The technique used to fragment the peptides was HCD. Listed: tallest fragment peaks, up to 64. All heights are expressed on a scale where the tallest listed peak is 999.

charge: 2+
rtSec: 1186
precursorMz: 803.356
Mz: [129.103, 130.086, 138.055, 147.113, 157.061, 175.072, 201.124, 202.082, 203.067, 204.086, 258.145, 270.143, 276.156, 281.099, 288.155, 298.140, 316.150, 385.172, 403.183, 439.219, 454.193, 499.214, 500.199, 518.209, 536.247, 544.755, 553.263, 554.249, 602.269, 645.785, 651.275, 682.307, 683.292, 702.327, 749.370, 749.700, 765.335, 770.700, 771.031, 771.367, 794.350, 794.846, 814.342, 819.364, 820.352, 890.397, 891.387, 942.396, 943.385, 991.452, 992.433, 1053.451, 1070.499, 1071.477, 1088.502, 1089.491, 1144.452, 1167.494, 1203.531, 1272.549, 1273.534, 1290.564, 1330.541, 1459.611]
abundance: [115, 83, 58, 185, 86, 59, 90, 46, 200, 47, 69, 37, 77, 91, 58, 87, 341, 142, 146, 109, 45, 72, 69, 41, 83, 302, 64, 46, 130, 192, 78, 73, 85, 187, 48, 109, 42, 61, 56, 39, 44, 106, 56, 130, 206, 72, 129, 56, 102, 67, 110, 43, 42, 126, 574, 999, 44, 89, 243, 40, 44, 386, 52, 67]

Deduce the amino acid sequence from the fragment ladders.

The 2+ precursor ion, m/z 803.356, has neutral mass 1604.697 Da.

Take water plus a proton (19.018) as the start and read the y series from the C-terminus:
y1 147.113: +128.095 = K
y2 276.156: +129.043 = E
y3 439.219: +163.063 = Y
y4 553.263: +114.044 = N
y5 682.307: +129.044 = E
y6 819.364: +137.057 = H
y7 890.397: +71.033 = A
y8 991.452: +101.055 = T
y9 1088.502: +97.050 = P
y10 1203.531: +115.029 = tentatively D
y11 1290.564: +87.033 = S
Subtracting the last y ion from MH+: 315.14 = a mass that would fit E + W

Series: b; read from: N-terminus; start: a proton (1.007):
b2 203.067: +202.060 = a mass that would fit A + M, or D + S
b3 316.150: +113.083 = L/I
b4 403.183: +87.033 = S
b5 518.209: +115.026 = tentatively D
b(n) 1053.451: +535.242 = unidentified residues
b(n) 1167.494: +114.043 = N
b(n) 1459.611: +292.117 = a mass that would fit E + Y
How far from the last b ion to MH+ minus water? 128.08 = K

Partial sequence: [202.060]LS[115.026]PTAHENYEK. Leu and Ile weigh the same, so both are written L.

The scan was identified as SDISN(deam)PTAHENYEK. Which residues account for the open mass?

The gap of 202.060 is SD, calculated 202.059.
The gap of 115.026 is N(deam), calculated 115.027.
The peptide's calculated mass is 1604.695 Da.

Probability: 0.99
What each peak is:
129.103 y1-18
130.086 y1-17
147.113 y1
175.072 a2
201.124 internal IS
203.067 b2
258.145 y2-18
270.143 internal PTA
276.156 y2
288.155 a3
298.140 b3-18
316.150 b3
385.172 b4-18
403.183 b4
439.219 y3
454.193 b9-17^2
500.199 b5-18
518.209 b5
536.247 y9-17^2
544.755 y9^2
553.263 y4
602.269 y10^2
645.785 y11^2
682.307 y5
702.327 y12^2
794.350 parent-18^2
794.846 parent-17^2
819.364 y6
890.397 y7
991.452 y8
1053.451 b10
1070.499 y9-18
1071.477 y9-17
1088.502 y9
1167.494 b11
1203.531 y10
1272.549 y11-18
1273.534 y11-17
1290.564 y11
1459.611 b13